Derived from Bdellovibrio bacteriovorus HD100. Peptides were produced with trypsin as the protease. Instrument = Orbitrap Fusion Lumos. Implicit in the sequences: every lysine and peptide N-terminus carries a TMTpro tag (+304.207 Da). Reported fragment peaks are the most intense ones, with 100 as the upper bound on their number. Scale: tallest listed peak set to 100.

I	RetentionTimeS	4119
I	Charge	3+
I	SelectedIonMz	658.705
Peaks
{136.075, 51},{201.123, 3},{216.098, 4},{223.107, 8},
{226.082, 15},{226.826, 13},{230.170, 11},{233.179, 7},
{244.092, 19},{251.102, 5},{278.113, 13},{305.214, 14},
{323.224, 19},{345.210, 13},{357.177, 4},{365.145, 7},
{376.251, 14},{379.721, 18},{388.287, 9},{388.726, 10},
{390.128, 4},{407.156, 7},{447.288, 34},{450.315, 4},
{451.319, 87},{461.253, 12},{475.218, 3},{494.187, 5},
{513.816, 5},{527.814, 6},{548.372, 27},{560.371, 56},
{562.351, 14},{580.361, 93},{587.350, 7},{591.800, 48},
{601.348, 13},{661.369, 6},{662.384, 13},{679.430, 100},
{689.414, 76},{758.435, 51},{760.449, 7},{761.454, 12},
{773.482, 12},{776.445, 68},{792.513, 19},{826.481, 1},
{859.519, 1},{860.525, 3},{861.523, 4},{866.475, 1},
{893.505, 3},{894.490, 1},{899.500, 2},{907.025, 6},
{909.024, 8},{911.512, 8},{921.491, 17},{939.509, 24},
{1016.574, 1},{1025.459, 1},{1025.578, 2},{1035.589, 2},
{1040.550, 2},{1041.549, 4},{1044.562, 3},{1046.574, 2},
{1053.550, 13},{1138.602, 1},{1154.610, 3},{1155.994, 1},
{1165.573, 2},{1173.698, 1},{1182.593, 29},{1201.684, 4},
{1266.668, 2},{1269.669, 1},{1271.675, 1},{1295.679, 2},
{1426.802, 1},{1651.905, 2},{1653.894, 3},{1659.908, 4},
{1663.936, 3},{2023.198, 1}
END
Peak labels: y(1) +K (451.319), y(2) +E (580.361), y(3) +V (679.430), y(4) +I (792.513), y(6) +NE (1035.589), b(1) +A (376.251), b(2) +A (447.288), b(3) +I (560.371), b(4) +E (689.414), b(5) +S (776.445), b(6) +Y (939.509), b(7) +N (1053.550), b(8) +E (1182.593), b(9) +I (1295.679), y(2)-H2O (562.351), b(5)-H2O (758.435), b(6)-H2O (921.491), b(8)-NH3 (1165.573), a(6) (911.512), int(NE-CO) (216.098), int(SY-CO) (223.107), int(NE-H2O) (226.082), int(NE) (244.092), int(SY) (251.102), int(YN) (278.113), int(NEI) (357.177), int(SYN) (365.145), int(YNE) (407.156), int(ESYN) (494.187), imm(Y) (136.075), cleaved tag (305.214)
Leading candidate: AAIESYNEIVEK, probability 99%
Mods: only the fixed ones
Share of listed intensity explained: 71%
Bond coverage: 11 of 11
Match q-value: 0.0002
Residues whose order the peaks leave open: none